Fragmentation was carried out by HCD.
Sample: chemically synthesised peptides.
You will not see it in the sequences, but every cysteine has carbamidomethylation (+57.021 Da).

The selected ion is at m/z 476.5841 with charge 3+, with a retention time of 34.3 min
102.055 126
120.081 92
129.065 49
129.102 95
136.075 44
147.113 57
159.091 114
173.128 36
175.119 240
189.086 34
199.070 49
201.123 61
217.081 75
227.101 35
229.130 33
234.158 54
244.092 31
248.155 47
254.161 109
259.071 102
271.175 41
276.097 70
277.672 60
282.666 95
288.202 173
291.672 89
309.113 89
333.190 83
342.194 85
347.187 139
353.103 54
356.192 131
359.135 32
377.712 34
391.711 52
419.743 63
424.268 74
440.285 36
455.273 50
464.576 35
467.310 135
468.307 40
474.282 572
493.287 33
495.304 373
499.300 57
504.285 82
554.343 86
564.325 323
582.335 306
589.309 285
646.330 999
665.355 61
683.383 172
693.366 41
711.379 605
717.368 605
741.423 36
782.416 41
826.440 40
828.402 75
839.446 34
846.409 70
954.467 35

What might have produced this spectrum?
PRLGASEAGDWLR - very strong

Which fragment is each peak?
imm E 102.055
GA internal 129.065
imm W 159.091
y1 175.119
SE-CO internal 189.086
SE-H2O internal 199.070
SE internal 217.081
y3-NH3²⁺ 229.130
AGD internal 244.092
b5²⁺ 248.155
b2 254.161
y2-NH3 271.175
b6-H2O²⁺ 282.666
y2 288.202
b6²⁺ 291.672
b7-H2O²⁺ 347.187
b7²⁺ 356.192
GDW internal 359.135
b8²⁺ 391.711
b4 424.268
a5 467.310
y3 474.282
b5 495.304
a6 554.343
b6-H2O 564.325
b6 582.335
y4 589.309
y5 646.330
a7 683.383
b7-H2O 693.366
b7 711.379
y6 717.368
b8 782.416
y7-H2O 828.402
y7 846.409
b10 954.467